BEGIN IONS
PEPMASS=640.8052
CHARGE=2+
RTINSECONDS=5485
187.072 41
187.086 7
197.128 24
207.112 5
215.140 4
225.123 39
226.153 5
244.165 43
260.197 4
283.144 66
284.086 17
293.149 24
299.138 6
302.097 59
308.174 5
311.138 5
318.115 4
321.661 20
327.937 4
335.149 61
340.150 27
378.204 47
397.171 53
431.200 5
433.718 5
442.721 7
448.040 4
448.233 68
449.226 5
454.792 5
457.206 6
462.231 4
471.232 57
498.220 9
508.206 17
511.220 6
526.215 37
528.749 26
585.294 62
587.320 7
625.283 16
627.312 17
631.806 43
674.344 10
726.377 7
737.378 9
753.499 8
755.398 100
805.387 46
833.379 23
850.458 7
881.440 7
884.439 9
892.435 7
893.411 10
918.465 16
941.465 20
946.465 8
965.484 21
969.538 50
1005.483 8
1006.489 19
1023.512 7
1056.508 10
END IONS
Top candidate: [Gln->pyro-Glu]-QLDGELGHLC[Carbamidomethyl]R
Est. probability: 0.99
Modifications: cyclisation to pyroglutamate on the N-terminus and carbamidomethylation on C10 | Molecular formula: C53H85N17O18S | Precursor mass error: -1.6 ppm | Species: Homo sapiens
Assigned peaks: {"755.40": "y6", "448.23": "y3", "585.29": "y4", "335.15": "y2", "302.10": "DGE internal", "471.23": "y8 2+", "397.17": "b4", "378.20": "y6 2+", "805.39": "a8", "631.81": "p-H2O 2+", "187.07": "GE internal", "225.12": "b2", "526.22": "b5", "340.15": "b3", "528.75": "y9 2+", "197.13": "a2", "833.38": "b8", "321.66": "y5 2+", "941.47": "y8", "508.21": "b5-H2O", "284.09": "DGE-H2O internal", "918.47": "a9", "625.28": "y5-NH3", "884.44": "y7", "498.22": "a5", "946.47": "b9", "442.72": "y7 2+", "433.72": "y7-H2O 2+", "207.11": "b2-H2O", "308.17": "LGH internal", "462.23": "y8-H2O 2+"}

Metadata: The biological material was derived from Homo sapiens. Sample details: run type: fraction series; material: cell lysate tryptic digest; method: 2D SCX-RP UHPLC-MS/MS, long gradients; fraction: SCX 20 mM salt step. Proteolysis was carried out with trypsin. The technique used to fragment the peptides was HCD.